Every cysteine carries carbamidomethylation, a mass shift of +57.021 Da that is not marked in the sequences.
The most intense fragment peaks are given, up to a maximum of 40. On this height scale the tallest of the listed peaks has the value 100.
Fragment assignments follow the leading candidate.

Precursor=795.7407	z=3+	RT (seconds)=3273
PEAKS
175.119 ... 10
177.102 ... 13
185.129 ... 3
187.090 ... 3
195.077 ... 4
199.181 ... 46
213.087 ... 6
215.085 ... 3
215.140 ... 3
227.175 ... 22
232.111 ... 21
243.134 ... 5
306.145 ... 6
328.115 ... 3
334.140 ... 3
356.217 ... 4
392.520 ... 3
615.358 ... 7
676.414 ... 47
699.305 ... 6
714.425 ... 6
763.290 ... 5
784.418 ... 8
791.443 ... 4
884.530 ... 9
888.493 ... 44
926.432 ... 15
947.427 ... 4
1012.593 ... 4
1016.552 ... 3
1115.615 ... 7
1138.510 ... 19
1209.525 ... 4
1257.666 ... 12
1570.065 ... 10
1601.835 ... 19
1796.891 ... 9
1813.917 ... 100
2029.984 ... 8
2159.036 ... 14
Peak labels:
y1: 175.119
y6: 676.414
y7: 791.443
y8: 888.493
y9: 1016.552
y10: 1115.615
y14: 1601.835
y16: 1813.917
y18: 2029.984
y19: 2159.036
b2: 227.175
b3: 356.217
y16-NH3: 1796.891
a2: 199.181
int(DP): 213.087
int(LE-CO): 215.140
int(LE): 243.134
int(DPD): 328.115
int(PDTNRD): 699.305
Best candidate: LLETDPDTNRDVQPDGAFILR
Probability: 99%
Mods: none
Elemental formula: C103H165N29O36
Calculated monoisotopic mass: 2384.1972 Da
Precursor mass error: +1.3 ppm
Backbone bonds with an ion: 10 of 20
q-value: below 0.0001
Precursor neutral mass: 2384.200 Da
Order not shown by the fragments: T4-D5, P6-D7, T8-D11, G16-L20

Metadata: In terms of species, the sample is from Schistosoma mansoni. Sample details: material: esophageal fragment; time: adult, 45 days after mouse infection. The peptides result from digestion with trypsin.